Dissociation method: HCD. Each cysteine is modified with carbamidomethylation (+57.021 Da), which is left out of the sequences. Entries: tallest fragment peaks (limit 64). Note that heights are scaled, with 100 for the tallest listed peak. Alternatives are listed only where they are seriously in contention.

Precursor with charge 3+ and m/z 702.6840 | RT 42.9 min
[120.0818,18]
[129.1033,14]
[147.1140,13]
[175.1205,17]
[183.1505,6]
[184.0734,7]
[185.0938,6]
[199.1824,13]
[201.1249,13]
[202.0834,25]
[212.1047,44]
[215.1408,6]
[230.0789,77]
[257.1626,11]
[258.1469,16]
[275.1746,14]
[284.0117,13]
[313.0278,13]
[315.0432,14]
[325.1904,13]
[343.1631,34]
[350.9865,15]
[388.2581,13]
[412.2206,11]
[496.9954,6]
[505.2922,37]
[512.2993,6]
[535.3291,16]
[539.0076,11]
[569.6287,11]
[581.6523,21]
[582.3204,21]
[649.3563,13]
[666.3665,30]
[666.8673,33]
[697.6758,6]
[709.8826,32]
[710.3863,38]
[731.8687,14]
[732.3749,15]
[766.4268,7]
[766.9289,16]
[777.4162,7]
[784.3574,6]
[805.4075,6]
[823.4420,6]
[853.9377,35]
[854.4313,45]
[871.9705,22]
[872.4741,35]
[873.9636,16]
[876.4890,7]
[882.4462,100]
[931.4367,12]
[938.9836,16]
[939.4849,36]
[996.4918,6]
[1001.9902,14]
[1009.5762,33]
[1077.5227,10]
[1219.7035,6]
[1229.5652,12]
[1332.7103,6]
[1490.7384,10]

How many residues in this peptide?
It has 18 residues.

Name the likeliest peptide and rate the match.
#1 NDIGPFGERDDQQVFIQK	99%

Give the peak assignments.
y15^2 at 882.4462; b2 at 230.0789; y16^2 M+1 at 939.4849; y14^2 at 853.9377; b3 at 343.1631; a2 at 202.0834; Imm-F at 120.0818; y16^2 at 938.9836; y4 at 535.3291; y2-NH3 at 258.1469; y12^2 M+1 at 732.3749; y1-H2O at 129.1033; y2 at 275.1746; y12^2 at 731.8687; y3 at 388.2581; y1 at 147.1140; y2-H2O at 257.1626; y13^2 at 805.4075; y17^2 at 996.4918

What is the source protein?
BTB/POZ domain-containing protein KCTD3 (KCTD3, Q9Y597), residues 486 to 503.